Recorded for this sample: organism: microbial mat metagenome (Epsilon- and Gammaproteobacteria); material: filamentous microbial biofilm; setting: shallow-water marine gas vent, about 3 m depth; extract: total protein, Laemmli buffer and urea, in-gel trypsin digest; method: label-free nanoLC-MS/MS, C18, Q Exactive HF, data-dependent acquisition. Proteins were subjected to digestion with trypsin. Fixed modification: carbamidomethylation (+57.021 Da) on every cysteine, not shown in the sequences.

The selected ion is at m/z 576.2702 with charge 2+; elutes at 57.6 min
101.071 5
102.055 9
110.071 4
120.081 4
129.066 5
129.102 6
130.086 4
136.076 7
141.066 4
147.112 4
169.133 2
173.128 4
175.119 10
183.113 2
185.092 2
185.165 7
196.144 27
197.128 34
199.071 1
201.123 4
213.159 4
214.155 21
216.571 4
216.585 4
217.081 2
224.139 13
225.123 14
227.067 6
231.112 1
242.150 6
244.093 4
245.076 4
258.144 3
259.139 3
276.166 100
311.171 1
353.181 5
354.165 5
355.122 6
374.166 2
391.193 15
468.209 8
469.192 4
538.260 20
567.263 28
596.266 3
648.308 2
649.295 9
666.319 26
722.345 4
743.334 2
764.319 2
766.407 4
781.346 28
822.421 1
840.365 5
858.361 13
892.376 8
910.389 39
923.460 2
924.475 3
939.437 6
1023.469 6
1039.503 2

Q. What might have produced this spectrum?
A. QLEDQFDTR (prob. 99%)

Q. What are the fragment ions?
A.
mz,ion
276.166,y2
910.389,y7
781.346,y6
567.263,p-H2O²⁺
666.319,y5
214.155,a2
538.260,y4
391.193,y3
225.123,b2-NH3
858.361,b7-H2O
224.139,b2-H2O
175.119,y1
649.295,y5-NH3
102.055,immonium E
892.376,y7-H2O
468.209,b4-H2O
1023.469,y8
242.150,b2
227.067,internal-ED-H2O
353.181,b3-H2O
354.165,b3-NH3
101.071,a1
244.093,internal-DQ
245.076,internal-ED
469.192,b4-NH3
120.081,immonium F
259.139,y2-NH3
596.266,b5-H2O
764.319,y6-NH3
648.308,y5-H2O
217.081,internal-DT
743.334,b6-H2O
374.166,y3-NH3
199.071,internal-DT-H2O

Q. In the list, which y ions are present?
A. y1, y2, y3, y4, y5, y6, y7 and y8.